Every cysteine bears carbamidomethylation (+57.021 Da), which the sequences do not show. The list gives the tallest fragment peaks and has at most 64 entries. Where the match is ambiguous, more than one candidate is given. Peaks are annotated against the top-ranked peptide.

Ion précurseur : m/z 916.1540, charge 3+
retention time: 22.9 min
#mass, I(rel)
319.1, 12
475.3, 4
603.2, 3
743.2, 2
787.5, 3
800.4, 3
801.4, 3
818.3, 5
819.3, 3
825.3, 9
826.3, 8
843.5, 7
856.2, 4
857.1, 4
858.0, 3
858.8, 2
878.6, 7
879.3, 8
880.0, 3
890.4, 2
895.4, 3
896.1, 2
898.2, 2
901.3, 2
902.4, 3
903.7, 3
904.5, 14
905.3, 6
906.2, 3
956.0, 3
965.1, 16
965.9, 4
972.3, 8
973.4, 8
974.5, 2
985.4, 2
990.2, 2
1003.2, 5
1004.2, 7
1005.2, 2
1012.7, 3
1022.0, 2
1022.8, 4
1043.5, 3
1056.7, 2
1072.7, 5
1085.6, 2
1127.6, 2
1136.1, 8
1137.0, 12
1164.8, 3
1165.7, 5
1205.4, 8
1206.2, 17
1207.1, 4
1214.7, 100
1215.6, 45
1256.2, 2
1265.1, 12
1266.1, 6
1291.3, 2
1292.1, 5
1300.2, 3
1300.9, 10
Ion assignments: 319.1 is y(3), 475.3 is y(5), 603.2 is y(6), 818.3 is y(8), 879.3 is b(18)^2, 965.1 is b(20)^2, 1022.0 is b(21)^2, 1072.7 is b(22)^2, 1137.0 is b(23)^2, 1214.7 is b(25)^2, 1265.1 is b(26)^2, 1300.9 is b(27)^2, 800.4 is y(8)-H2O, 801.4 is y(8)-NH3, 972.3 is y(10)-H2O, 819.3 is y(8)+i
Ranking:
- AMVAAGSSDPAKYLPILAATNTQGVTAK (confidence 90%)
Modified residues: none; Monoisotopic mass: 2745.4371 Da; Error: +1.1 ppm; Explained intensity: 45%; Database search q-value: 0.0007; Stretches of unproven order: A1-A18, A19-T20, G24-V25

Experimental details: Microbial isolates from water of two industrial radionuclide storage pools were cultured and identified by tandem mass spectrometry proteotyping (phylopeptidomics). Each isolate proteome was analysed to determine its taxonomy, with no experimental comparison between conditions. The proteins had been digested by trypsin. Spectrometer: LTQ Orbitrap. Fragment m/z values are accurate only to about 0.5.